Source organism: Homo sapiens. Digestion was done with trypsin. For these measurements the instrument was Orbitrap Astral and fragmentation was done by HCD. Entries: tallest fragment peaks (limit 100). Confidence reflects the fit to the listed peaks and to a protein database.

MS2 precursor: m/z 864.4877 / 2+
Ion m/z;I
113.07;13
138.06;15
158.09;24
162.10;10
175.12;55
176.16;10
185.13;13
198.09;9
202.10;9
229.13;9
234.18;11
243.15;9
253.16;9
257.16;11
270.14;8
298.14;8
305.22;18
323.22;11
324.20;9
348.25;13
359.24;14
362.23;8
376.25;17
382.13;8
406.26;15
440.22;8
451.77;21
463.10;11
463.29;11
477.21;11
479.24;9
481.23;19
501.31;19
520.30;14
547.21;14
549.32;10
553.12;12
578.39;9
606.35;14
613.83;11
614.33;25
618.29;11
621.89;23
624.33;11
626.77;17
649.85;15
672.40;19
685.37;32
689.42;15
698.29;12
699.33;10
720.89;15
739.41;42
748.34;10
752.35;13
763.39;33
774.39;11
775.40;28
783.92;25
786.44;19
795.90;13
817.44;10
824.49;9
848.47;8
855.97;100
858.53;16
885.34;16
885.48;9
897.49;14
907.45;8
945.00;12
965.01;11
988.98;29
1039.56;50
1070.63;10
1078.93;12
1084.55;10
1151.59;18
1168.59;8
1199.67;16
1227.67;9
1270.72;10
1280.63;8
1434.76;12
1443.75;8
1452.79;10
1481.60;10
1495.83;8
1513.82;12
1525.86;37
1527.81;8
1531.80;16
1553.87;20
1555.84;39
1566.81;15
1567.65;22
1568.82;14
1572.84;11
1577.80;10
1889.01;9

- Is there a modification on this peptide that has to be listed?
  Yes; a TMTpro tag on the N-terminus.

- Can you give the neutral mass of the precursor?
  1726.961 Da, obtained as 2 × (m/z − 1.00728).

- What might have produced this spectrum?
  [+304.2071]-RVEPGSPAEAAALR (0.99)

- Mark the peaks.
  855.97 [prec-NH3++], 175.12 [y1], 1039.56 [y11], 1525.86 [a13], 685.37 [b11++], 614.33 [b9++], 158.09 [y1-NH3], 1553.87 [b13], 672.40 [b3-NH3], 501.31 [y5], 1151.59 [y12-NH3], 305.22 [whole tag], 1199.67 [a9], 649.85 [b10++], 720.89 [b12++], 689.42 [b3], 359.24 [y3], 1227.67 [b9], 885.48 [y9], 1168.59 [y12], 298.14 [internal PAE]

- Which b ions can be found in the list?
  b3, b9, b10, b11, b12 and b13.

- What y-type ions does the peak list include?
  y1, y3, y5, y9, y11 and y12.

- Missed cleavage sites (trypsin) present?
  The chain stayed uncut after R1, which makes 1.

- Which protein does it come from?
  Na(+)/H(+) exchange regulatory cofactor NHE-RF2 (NHERF2, Q15599), residues 38 to 51.